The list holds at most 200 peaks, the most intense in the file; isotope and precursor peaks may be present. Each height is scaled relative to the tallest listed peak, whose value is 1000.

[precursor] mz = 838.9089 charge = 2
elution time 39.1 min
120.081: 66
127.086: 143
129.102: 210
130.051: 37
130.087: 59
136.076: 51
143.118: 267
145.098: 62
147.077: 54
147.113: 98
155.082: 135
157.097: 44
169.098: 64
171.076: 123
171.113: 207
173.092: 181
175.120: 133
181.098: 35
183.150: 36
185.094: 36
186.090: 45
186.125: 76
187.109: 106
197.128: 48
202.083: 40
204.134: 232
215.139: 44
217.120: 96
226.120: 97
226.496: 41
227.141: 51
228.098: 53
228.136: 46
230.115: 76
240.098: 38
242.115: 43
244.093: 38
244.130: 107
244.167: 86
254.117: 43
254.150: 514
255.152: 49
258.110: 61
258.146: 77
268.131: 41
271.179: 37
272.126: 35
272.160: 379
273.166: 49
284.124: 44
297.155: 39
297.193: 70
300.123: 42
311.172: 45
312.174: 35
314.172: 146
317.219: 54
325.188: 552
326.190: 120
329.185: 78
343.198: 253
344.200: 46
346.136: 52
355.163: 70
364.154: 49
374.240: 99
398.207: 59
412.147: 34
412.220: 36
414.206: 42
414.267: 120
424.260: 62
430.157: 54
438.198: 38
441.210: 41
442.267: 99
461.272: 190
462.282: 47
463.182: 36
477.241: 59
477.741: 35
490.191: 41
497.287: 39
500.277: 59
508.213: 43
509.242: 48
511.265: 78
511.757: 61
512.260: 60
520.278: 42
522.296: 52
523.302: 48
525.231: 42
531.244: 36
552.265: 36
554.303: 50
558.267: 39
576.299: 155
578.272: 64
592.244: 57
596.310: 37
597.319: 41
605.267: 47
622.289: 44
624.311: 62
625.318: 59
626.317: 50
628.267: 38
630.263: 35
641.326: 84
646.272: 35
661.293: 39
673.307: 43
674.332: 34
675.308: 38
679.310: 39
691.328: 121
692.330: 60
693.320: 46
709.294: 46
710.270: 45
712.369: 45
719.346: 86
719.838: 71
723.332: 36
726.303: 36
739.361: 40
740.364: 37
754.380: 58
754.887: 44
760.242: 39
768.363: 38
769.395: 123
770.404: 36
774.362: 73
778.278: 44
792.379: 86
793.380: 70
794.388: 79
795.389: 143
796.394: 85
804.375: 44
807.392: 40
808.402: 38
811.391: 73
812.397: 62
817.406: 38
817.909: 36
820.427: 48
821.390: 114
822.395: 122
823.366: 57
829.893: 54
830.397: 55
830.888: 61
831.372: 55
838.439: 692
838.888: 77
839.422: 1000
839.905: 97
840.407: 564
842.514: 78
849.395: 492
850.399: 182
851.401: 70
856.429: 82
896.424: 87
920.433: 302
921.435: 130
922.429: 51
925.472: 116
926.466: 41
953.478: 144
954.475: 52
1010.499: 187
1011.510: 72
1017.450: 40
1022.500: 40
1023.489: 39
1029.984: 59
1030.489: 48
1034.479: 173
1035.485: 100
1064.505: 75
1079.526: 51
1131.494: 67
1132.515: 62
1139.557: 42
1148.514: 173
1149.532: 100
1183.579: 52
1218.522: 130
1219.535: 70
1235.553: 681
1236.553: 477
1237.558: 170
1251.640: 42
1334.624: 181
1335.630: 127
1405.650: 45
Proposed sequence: GLTAVSNNAGTDN[+0.9840]SGLGK (prob. 99%)
Elemental formula: C67H113N21O29; Error: +1.2 ppm; Share of listed intensity explained: 46%; Cleavages seen: 16 of 17; Source protein: 3-oxoacid CoA-transferase (SEUCBS140593_003085, A0ABP0BC67); Measured neutral mass: 1675.803 Da; Stretches of unproven order: G1-L2
Peaks accounted for: y1 (147.11), y2 (204.13), y3 (317.22), y4 (374.24), y5 (461.27), y6 (576.30), y7 (691.33), y8 (792.38), y9 (849.40), y10 (920.43), y11 (1034.48), y12 (1148.51), y13 (1235.55), y14 (1334.62), y15 (1405.65), b2 (171.11), b3 (272.16), b4 (343.20), b5 (442.27), y1-H2O (129.10), y1-NH3 (130.09), y2-H2O (186.13), y2-NH3 (187.11), y8-H2O (774.36), y11-NH3 (1017.45), y12-NH3 (1131.49), y13-NH3 (1218.52), b3-H2O (254.15), b4-H2O (325.19), b5-H2O (424.26), b9-NH3 (811.39), a2 (143.12), a3 (244.17), int TA-CO (145.10), int TA-H2O (155.08), int TA (173.09), int NA (186.09), int LT-H2O (197.13), int SN (202.08), int LT (215.14), int GLG (228.14), int AGT (230.12), int AVS (258.15), b3-H2O iso1 (255.15), b3 iso1 (273.17), b4-H2O iso1 (326.19), b4 iso1 (344.20), y7 iso1 (692.33), y8 iso1 (793.38), b9-NH3 iso1 (812.40), y9 iso1 (850.40), y9 iso2 (851.40), y10 iso1 (921.44), y11 iso1 (1035.49), y13-NH3 iso1 (1219.54), y13 iso1 (1236.55), y13 iso2 (1237.56), y14 iso1 (1335.63)

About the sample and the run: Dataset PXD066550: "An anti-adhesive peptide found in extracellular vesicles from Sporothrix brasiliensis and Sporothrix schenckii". The sample material stems from Sporothrix sp. Proteins were digested with trypsin. Fragment spectra were generated by HCD and measured on Orbitrap Exploris 480.